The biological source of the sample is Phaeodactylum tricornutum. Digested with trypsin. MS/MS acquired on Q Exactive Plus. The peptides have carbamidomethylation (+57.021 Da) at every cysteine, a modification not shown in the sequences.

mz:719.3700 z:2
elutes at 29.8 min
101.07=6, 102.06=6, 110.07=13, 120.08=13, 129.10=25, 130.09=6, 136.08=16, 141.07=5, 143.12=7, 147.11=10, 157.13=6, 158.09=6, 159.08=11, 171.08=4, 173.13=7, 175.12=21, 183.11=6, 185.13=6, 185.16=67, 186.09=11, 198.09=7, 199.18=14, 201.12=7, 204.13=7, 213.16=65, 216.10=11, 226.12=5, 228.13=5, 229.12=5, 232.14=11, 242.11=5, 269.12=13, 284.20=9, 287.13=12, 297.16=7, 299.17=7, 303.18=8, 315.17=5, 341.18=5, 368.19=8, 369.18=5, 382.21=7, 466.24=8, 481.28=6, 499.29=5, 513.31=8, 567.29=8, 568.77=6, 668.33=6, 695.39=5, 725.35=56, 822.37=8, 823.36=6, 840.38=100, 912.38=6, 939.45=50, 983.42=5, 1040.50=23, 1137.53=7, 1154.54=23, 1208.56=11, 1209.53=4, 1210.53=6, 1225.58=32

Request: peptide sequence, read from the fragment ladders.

The precursor's neutral mass is 1436.725 Da, given m/z 719.3700 and charge 2+.

y-ion series, C-terminus onward, starting at 19.018 (water plus a proton):
y1 175.12: +156.10 = R
y2 232.14: +57.02 = G
y3 303.18: +71.04 = A
y4 466.24: +163.06 = Y
y5 567.29: +101.05 = T
y6 668.33: +101.04 = T
y7 725.35: +57.02 = G
y8 840.38: +115.03 = possibly D
y9 939.45: +99.07 = V
y10 1040.50: +101.05 = T
y11 1154.54: +114.04 = N
y12 1225.58: +71.04 = A
Last y ion to MH+: 212.15 = tentatively L/I + V, order unknown

Here is the b series, read from the N-terminus and starting from a proton (1.007):
b2 213.16: +212.15 = tentatively L/I + V, order unknown
b3 284.20: +71.04 = A
b5 499.29: +215.09 = tentatively N + T, or Q + S, order unknown

Together the steps give [212.15 Da]ANTV[115.03 Da]GTTYAGR, with each open stretch written as its mass.

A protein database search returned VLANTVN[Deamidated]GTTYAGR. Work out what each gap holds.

The gap of 212.15 is VL, calculated 212.152.
The gap of 115.03 is N[Deamidated], calculated 115.027.
Whole peptide: calculated 1436.726 Da, measured 1436.725.

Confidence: 99%
Marked peaks: 175.12: y1, 232.14: y2, 303.18: y3, 466.24: y4, 567.29: y5, 668.33: y6, 725.35: y7, 840.38: y8, 939.45: y9, 1040.50: y10, 1154.54: y11, 1225.58: y12, 213.16: b2, 284.20: b3, 499.29: b5, 158.09: y1-NH3, 822.37: y8-H2O, 823.36: y8-NH3, 568.77: y11-H2O²⁺, 1208.56: y12-NH3, 481.28: b5-H2O, 185.16: a2, 141.07: internal GT-H2O, 157.13: internal LA-CO, 159.08: internal GT, 173.13: internal TV-CO, 183.11: internal TV-H2O, 185.13: internal LA, 186.09: internal AN, 198.09: internal NT-H2O, 201.12: internal TV, 216.10: internal NT, 269.12: internal ANT-H2O, 287.13: internal ANT, 297.16: internal NTV-H2O, 299.17: internal LAN, 315.17: internal NTV, 136.08: Y immonium